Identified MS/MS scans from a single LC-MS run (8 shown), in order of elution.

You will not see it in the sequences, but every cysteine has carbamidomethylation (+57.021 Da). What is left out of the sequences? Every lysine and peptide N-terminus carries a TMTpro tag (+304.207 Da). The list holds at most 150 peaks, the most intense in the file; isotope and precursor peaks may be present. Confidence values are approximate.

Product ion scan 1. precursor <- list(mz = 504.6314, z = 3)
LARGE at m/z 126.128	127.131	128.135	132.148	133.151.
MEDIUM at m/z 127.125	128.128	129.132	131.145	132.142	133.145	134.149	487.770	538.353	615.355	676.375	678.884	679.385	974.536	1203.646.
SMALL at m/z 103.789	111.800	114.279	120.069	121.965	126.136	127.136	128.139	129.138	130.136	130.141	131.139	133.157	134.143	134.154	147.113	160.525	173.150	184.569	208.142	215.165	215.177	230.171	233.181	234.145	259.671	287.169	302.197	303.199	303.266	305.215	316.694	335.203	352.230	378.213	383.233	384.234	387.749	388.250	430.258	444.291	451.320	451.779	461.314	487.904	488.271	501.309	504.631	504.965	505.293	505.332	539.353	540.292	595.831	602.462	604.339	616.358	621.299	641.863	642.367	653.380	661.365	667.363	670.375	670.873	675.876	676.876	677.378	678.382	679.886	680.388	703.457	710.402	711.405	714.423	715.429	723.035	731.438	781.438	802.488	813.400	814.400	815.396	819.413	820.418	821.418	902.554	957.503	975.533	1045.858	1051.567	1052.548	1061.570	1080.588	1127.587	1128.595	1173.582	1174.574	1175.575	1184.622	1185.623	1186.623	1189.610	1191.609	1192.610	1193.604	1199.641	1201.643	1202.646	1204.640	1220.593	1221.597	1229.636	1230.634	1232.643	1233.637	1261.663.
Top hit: RGNVAGDSK
Estimated confidence: 99%
Alternatives: none
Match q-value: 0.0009
Explained peaks:
ion	m/z
reporter	126.128
reporter	126.136
reporter	127.125
reporter	127.131
reporter	127.136
reporter	128.128
reporter	128.135
reporter	128.139
reporter	129.132
reporter	129.138
reporter	130.136
reporter	130.141
reporter	131.139
reporter	131.145
reporter	132.142
reporter	132.148
reporter	133.145
reporter	133.151
reporter	133.157
reporter	134.143
reporter	134.149
reporter	134.154
b2^2	259.671
whole tag	305.215
b3^2	316.694
b6^2	430.258
y1	451.320
b1	461.314
b7^2	487.770
b7^2 13C	488.271
b2-17	501.309
precursor^3	504.631
precursor^3 13C	504.965
y2	538.353
y2 13C	539.353
b3-17	615.355
b3-17 13C	616.358
y3	653.380
y4	710.402
y4 13C	711.405
b4-17	714.423
b4-17 13C	715.429
y5	781.438
b5	802.488
b7-17	957.503
b7	974.536
b7 13C	975.533
y8	1051.567
b8	1061.570

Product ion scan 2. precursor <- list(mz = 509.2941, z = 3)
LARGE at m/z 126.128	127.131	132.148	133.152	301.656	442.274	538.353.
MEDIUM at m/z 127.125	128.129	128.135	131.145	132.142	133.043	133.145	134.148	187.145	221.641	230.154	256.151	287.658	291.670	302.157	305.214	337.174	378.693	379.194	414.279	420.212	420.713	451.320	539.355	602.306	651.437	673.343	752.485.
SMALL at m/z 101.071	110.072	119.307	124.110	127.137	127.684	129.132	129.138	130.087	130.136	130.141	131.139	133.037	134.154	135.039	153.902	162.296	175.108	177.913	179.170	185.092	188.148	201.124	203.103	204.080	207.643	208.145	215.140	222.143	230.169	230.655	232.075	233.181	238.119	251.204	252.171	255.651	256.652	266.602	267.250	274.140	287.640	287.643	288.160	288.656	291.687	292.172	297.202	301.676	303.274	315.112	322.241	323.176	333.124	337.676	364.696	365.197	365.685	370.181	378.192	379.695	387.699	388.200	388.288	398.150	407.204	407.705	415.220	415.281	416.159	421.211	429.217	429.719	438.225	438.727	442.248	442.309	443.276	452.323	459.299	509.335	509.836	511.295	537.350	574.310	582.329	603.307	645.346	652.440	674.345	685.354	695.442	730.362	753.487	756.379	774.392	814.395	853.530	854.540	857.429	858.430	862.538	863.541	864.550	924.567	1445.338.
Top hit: HCATTISK
Estimated confidence: 99%
Alternatives: none
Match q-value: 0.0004
Taxon: Homo sapiens
Explained peaks:
ion	m/z
imm. H	110.072
reporter	126.128
reporter	127.125
reporter	127.131
reporter	127.137
reporter	128.129
reporter	128.135
reporter	129.132
reporter	129.138
reporter	130.136
reporter	130.141
reporter	131.139
reporter	131.145
reporter	132.142
reporter	132.148
imm. C(cam)	133.043
reporter	133.145
reporter	133.152
reporter	134.148
reporter	134.154
internal TT-28	175.108
internal TT-18	185.092
internal TI-28	187.145
internal TI-28 13C	188.148
internal IS	201.124
internal TT	203.103
internal CA-28	204.080
internal TI	215.140
b1^2	221.641
b1^2 13C	222.143
internal CA	232.075
internal ATT	274.140
b2^2	301.656
b2^2 13C	302.157
whole tag	305.214
internal CAT-18	315.112
internal CAT	333.124
b3^2	337.174
b3^2 13C	337.676
b4-18^2	378.693
b4-18^2 13C	379.194
b4-18^2 13C2	379.695
b4^2	387.699
b4^2 13C	388.200
a1	414.279
a1 13C	415.281
b5-18^2	429.217
b5-18^2 13C	429.719
b5^2	438.225
b5^2 13C	438.727
b1	442.274
b1 13C	443.276
y1	451.320
y1 13C	452.323
y2	538.353
y2 13C	539.355
a2	574.310
b2	602.306
b2 13C	603.307
a3	645.346
y3	651.437
y3 13C	652.440
b3	673.343
b3 13C	674.345
y4	752.485
y4 13C	753.487
b4-18	756.379
b4	774.392
y5	853.530
y5 13C	854.540
b5-18	857.429
b5-18 13C	858.430
y6	924.567

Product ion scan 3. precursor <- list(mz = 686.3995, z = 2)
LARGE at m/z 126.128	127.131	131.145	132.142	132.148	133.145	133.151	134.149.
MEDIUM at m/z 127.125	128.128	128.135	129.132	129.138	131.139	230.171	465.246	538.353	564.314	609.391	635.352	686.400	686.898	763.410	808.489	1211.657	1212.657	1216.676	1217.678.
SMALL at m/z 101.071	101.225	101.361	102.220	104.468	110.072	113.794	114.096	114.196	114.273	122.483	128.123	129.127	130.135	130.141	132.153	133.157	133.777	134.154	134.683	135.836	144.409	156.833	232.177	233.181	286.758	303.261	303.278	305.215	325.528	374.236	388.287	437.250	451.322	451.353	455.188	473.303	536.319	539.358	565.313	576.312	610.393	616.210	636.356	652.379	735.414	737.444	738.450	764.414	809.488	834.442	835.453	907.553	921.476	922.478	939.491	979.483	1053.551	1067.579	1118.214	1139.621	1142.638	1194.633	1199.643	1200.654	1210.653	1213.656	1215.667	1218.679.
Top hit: CVAQASK
Estimated confidence: 99%
Alternatives: none
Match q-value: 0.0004
Taxon: Homo sapiens
Explained peaks:
ion	m/z
imm. Q	101.071
reporter	126.128
reporter	127.125
reporter	127.131
reporter	128.123
reporter	128.128
reporter	128.135
reporter	129.127
reporter	129.132
reporter	129.138
reporter	130.135
reporter	130.141
reporter	131.139
reporter	131.145
reporter	132.142
reporter	132.148
reporter	132.153
reporter	133.145
reporter	133.151
reporter	133.157
reporter	134.149
reporter	134.154
whole tag	305.215
a1	437.250
y1	451.322
b1	465.246
a2	536.319
y2	538.353
y2 13C	539.358
b2	564.314
b2 13C	565.313
y3	609.391
y3 13C	610.393
b3	635.352
b3 13C	636.356
precursor^2	686.400
precursor^2 13C	686.898
a4	735.414
y4	737.444
y4 13C	738.450
b4	763.410
b4 13C	764.414
y5	808.489
y5 13C	809.488
b5	834.442
b5 13C	835.453
y6	907.553
b6	921.476
b6 13C	922.478

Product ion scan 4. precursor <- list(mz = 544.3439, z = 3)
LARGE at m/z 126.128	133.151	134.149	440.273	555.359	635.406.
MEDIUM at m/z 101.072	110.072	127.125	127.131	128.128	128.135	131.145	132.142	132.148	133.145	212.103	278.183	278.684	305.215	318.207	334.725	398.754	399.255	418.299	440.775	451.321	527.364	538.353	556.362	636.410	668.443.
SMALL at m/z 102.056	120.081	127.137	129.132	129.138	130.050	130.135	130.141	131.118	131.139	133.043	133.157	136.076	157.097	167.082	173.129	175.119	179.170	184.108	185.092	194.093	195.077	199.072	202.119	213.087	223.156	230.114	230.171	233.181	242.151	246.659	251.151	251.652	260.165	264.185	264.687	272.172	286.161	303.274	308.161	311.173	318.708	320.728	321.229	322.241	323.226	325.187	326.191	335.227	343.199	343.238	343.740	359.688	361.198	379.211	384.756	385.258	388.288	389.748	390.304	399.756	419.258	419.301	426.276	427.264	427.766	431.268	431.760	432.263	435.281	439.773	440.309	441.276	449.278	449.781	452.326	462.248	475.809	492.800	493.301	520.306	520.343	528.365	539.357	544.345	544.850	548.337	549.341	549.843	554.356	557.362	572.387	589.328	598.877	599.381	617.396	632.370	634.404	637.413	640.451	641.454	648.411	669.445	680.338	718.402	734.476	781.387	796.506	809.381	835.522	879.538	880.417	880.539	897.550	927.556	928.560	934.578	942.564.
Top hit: LHLQTVPSK
Estimated confidence: 99%
Alternatives: none
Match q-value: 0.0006
Taxon: Homo sapiens
Explained peaks:
ion	m/z
imm. Q	101.072
imm. H	110.072
reporter	126.128
reporter	127.125
reporter	127.131
reporter	127.137
reporter	128.128
reporter	128.135
reporter	129.132
reporter	129.138
reporter	130.135
reporter	130.141
reporter	131.139
reporter	131.145
reporter	132.142
reporter	132.148
reporter	133.145
reporter	133.151
reporter	133.157
reporter	134.149
internal PS-28	157.097
internal PS-18	167.082
internal PS	185.092
internal QT-28	202.119
internal QT-18	212.103
internal HL-28	223.156
internal QT	230.114
internal LQ	242.151
internal HL	251.151
b2^2	278.183
b2^2 13C	278.684
whole tag	305.215
y3^2	318.207
y3^2 13C	318.708
internal LQT-18	325.187
internal LQT-18 13C	326.191
b3^2	334.725
b3^2 13C	335.227
internal LQT	343.199
internal HLQ	379.211
b4-18^2	389.748
a1	390.304
b4^2	398.754
b4^2 13C	399.255
b4^2 13C2	399.756
b1	418.299
b1 13C	419.301
b5-18^2	440.273
b5-18^2 13C	440.775
b5-18^2 13C2	441.276
b5^2	449.278
b5^2 13C	449.781
y1	451.321
y1 13C	452.326
y2-18	520.343
a2	527.364
a2 13C	528.365
y2	538.353
y2 13C	539.357
precursor^3	544.345
b2	555.359
b2 13C	556.362
b2 13C2	557.362
y3-18	617.396
y3	635.406
y3 13C	636.410
y3 13C2	637.413
a3	640.451
a3 13C	641.454
b3	668.443
b3 13C	669.445
y4	734.476
b4	796.506
y5	835.522
b5-18	879.538
b5-18 13C	880.539
b5	897.550

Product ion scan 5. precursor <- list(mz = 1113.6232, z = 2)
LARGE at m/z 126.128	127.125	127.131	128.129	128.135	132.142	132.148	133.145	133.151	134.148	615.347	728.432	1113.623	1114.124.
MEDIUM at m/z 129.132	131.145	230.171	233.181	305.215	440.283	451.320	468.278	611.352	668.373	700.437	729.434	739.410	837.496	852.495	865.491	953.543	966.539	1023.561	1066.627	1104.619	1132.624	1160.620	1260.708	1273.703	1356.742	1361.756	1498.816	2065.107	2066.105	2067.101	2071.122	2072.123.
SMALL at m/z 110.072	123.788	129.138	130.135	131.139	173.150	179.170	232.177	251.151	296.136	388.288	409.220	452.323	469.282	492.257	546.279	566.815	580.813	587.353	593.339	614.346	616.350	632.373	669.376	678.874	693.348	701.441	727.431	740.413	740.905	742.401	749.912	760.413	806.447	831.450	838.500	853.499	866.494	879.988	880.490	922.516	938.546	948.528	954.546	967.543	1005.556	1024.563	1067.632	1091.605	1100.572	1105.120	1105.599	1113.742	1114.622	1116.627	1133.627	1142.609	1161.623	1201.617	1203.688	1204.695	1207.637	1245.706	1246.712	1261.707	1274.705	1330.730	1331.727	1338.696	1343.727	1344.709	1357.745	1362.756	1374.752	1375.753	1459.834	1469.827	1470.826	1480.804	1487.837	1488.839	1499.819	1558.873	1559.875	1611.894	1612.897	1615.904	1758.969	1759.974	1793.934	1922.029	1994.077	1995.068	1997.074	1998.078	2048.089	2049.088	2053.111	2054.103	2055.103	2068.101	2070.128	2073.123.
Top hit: YFLHTGHLTIAGCK
Estimated confidence: 99%
Alternatives: none
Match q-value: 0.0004
Taxon: Homo sapiens
Explained peaks:
ion	m/z
imm. H	110.072
reporter	126.128
reporter	127.125
reporter	127.131
reporter	128.129
reporter	128.135
reporter	129.132
reporter	129.138
reporter	130.135
reporter	131.139
reporter	131.145
reporter	132.142
reporter	132.148
reporter	133.145
reporter	133.151
reporter	134.148
internal LH	251.151
internal HTG	296.136
whole tag	305.215
internal LHTG	409.220
a1	440.283
y1	451.320
y1 13C	452.323
b1	468.278
b1 13C	469.282
b7^2	580.813
a2	587.353
y8-18^2	593.339
y2	611.352
b2	615.347
b2 13C	616.350
y3	668.373
y3 13C	669.376
b9-18^2	678.874
a3	700.437
a3 13C	701.441
b3	728.432
b3 13C	729.434
y4	739.410
y4 13C	740.413
y11-18^2	740.905
y11^2	749.912
y12^2	806.447
a4	837.496
a4 13C	838.500
y5	852.495
y5 13C	853.499
b4	865.491
b4 13C	866.494
y13^2	879.988
y13^2 13C	880.490
a5	938.546
b5-18	948.528
y6	953.543
y6 13C	954.546
b5	966.539
b5 13C	967.543
b6-18	1005.556
b6	1023.561
b6 13C	1024.563
y7	1066.627
y7 13C	1067.632
precursor-18^2	1104.619
precursor-18^2 13C	1105.120
precursor^2	1113.623
precursor^2 13C	1114.124
precursor^2 13C2	1114.622
a7	1132.624
a7 13C	1133.627
b7-18	1142.609
b7	1160.620
b7 13C	1161.623
y8	1203.688
y8 13C	1204.695
a8	1245.706
a8 13C	1246.712
y9	1260.708
y9 13C	1261.707
b8	1273.703
b8 13C	1274.705
b9-18	1356.742
b9-18 13C	1357.745
y10	1361.756
y10 13C	1362.756
b9	1374.752
b9 13C	1375.753
a10	1459.834
b10-18	1469.827
b10-18 13C	1470.826
y11-18	1480.804
b10	1487.837
b10 13C	1488.839
y11	1498.816
y11 13C	1499.819
b11	1558.873
b11 13C	1559.875
y12	1611.894
y12 13C	1612.897
b12	1615.904
y13	1758.969
y13 13C	1759.974

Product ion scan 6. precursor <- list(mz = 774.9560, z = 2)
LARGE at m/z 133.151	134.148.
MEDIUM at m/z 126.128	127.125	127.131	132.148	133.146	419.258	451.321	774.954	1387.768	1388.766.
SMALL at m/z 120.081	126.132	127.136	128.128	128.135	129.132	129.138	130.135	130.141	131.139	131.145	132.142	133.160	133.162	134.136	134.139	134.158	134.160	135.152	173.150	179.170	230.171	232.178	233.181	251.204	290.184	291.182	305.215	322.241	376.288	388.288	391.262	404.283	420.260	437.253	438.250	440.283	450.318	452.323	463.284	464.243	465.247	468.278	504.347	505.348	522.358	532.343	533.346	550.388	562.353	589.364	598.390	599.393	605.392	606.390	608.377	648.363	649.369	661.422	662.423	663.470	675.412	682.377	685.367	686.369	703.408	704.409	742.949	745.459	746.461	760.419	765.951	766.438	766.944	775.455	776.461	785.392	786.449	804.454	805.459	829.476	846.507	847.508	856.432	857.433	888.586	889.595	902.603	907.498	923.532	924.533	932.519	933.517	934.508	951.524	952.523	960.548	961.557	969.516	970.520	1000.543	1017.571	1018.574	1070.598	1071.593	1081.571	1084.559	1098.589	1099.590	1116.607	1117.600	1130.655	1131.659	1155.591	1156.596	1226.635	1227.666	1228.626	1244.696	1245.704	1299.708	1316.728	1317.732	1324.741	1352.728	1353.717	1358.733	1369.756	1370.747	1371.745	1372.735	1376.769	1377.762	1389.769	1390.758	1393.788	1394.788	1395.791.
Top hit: NIGNTFFK
Estimated confidence: 99%
Alternatives: none
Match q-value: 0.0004
Taxon: Homo sapiens
Explained peaks:
ion	m/z
imm. F	120.081
reporter	126.128
reporter	126.132
reporter	127.125
reporter	127.131
reporter	127.136
reporter	128.128
reporter	128.135
reporter	129.132
reporter	129.138
reporter	130.135
reporter	130.141
reporter	131.139
reporter	131.145
reporter	132.142
reporter	132.148
reporter	133.146
reporter	133.151
reporter	134.139
reporter	134.148
reporter	134.158
reporter	134.160
reporter	135.152
whole tag	305.215
a1	391.262
b1	419.258
b1 13C	420.260
y1	451.321
y1 13C	452.323
a2	504.347
a2 13C	505.348
b2	532.343
b2 13C	533.346
b3	589.364
y2	598.390
y2 13C	599.393
a4	675.412
b4	703.408
b4 13C	704.409
y3	745.459
y3 13C	746.461
precursor-18^2	765.951
precursor-17^2	766.438
precursor-17^2 13C	766.944
precursor^2	774.954
precursor^2 13C	775.455
a5	776.461
b5-18	786.449
b5	804.454
b5 13C	805.459
y4-17	829.476
y4	846.507
y4 13C	847.508
a6	923.532
a6 13C	924.533
b6-18	933.517
b6	951.524
b6 13C	952.523
y5	960.548
y5 13C	961.557
y6-17	1000.543
y6	1017.571
y6 13C	1018.574
a7	1070.598
a7 13C	1071.593
b7-17	1081.571
b7	1098.589
b7 13C	1099.590
y7	1130.655
y7 13C	1131.659

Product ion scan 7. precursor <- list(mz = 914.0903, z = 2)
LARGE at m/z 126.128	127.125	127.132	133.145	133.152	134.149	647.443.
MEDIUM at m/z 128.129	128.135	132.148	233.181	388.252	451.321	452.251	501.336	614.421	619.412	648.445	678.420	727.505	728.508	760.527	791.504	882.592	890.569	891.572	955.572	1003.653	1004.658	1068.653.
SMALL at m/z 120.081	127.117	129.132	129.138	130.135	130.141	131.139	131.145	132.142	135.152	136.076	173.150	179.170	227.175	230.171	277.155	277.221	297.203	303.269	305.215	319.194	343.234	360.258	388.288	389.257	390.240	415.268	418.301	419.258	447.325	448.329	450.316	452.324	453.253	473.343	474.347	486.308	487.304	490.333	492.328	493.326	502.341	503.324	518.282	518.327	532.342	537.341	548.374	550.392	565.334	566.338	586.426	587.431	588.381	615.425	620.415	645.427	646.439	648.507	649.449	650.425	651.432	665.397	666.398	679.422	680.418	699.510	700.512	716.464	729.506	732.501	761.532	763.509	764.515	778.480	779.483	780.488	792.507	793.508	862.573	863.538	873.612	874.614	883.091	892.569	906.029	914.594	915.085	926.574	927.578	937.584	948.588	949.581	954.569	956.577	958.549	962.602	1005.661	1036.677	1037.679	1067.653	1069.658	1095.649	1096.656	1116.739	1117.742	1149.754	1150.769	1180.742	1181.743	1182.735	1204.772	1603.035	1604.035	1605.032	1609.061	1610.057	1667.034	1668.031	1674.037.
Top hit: M[+15.9949]ILIYLLPVK
Estimated confidence: 99%
Alternatives: none
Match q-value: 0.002
Taxon: Homo sapiens
Explained peaks:
ion	m/z
reporter	126.128
reporter	127.125
reporter	127.132
reporter	128.129
reporter	128.135
reporter	129.132
reporter	129.138
reporter	130.135
reporter	130.141
reporter	131.139
reporter	131.145
reporter	132.142
reporter	132.148
reporter	133.145
reporter	133.152
reporter	134.149
reporter	135.152
imm. Y	136.076
whole tag	305.215
internal LIY	390.240
y1	451.321
b1	452.251
y1 13C	452.324
b1 13C	453.253
b2-64	501.336
b2-64 13C	502.341
internal ILIY	503.324
a2	537.341
y2	550.392
b2	565.334
b2 13C	566.338
b3-64	614.421
b3-64 13C	615.425
y3	647.443
y3 13C	648.445
y3 13C2	649.449
a3	650.425
a3 13C	651.432
b3	678.420
b3 13C	679.422
b4-64	727.505
b4-64 13C	728.508
b4-64 13C2	729.506
y4	760.527
y4 13C	761.532
a4	763.509
a4 13C	764.515
b4	791.504
b4 13C	792.507
b4 13C2	793.508
y5	873.612
y5 13C	874.614
b5-64	890.569
a5	926.574
a5 13C	927.578
b5	954.569
b6-64	1003.653
y6	1036.677
b6	1067.653
b6 13C	1068.653
b6 13C2	1069.658
b7-64	1116.739
y7	1149.754
b7	1180.742
Probable second peptide in the scan: NVFLLGFIPAK (2+, m/z 914.07): b2 518.327, y3 619.412, b3 665.397, y4 732.501, b4 778.480, b6 948.588, b7 1095.649

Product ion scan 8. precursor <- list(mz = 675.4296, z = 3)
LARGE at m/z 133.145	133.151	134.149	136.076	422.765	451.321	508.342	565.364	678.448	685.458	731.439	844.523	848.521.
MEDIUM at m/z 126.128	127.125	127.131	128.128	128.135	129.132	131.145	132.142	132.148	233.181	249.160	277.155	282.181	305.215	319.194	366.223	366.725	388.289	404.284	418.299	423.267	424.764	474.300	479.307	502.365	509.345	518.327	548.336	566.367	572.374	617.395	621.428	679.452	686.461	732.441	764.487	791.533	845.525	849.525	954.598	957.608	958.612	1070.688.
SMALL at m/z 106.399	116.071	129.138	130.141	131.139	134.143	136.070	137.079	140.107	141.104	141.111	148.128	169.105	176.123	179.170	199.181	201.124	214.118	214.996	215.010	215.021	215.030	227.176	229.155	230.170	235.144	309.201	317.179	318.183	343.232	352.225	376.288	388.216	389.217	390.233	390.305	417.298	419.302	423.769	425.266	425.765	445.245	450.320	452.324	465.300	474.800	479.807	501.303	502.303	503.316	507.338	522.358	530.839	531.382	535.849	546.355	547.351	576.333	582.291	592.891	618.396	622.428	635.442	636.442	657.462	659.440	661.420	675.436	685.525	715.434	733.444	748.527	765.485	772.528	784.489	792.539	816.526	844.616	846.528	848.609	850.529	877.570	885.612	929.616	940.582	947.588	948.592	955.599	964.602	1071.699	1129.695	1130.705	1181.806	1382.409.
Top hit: VNVNLLIYLLNK
Estimated confidence: 99%
Alternatives: none
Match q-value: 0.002
Taxon: Homo sapiens
Explained peaks:
ion	m/z
reporter	126.128
reporter	127.125
reporter	127.131
reporter	128.128
reporter	128.135
reporter	129.132
reporter	129.138
reporter	130.141
reporter	131.139
reporter	131.145
reporter	132.142
reporter	132.148
reporter	133.145
reporter	133.151
reporter	134.143
reporter	134.149
imm. Y	136.076
imm. Y 13C	137.079
internal LL-28	199.181
internal NV	214.118
internal LL	227.176
internal IY-28	249.160
internal IY	277.155
whole tag	305.215
a1	376.288
b1	404.284
y1	451.321
y1 13C	452.324
b2-17	501.303
b2	518.327
y2-18	547.351
y2-17	548.336
y2	565.364
y2 13C	566.367
b3	617.395
b3 13C	618.396
y3-17	661.420
precursor^3	675.436
y3	678.448
y3 13C	679.452
b4	731.439
b4 13C	732.441
b4 13C2	733.444
y4	791.533
y4 13C	792.539
a5	816.526
b5	844.523
b5 13C	845.525
b5 13C2	846.528
a6	929.616
b6-17	940.582
y5	954.598
y5 13C	955.599
b6	957.608
b6 13C	958.612
b7	1070.688
b7 13C	1071.699

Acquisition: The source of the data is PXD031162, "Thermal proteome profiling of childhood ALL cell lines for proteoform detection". Biological source: Homo sapiens. Experimental condition: material: cells; health: childhood B cell precursor acute lymphoblastic leukemia; extract: soluble protein after heat treatment; fraction: 56. Enzyme: trypsin. Which instrument and fragmentation? Q Exactive HF and HCD.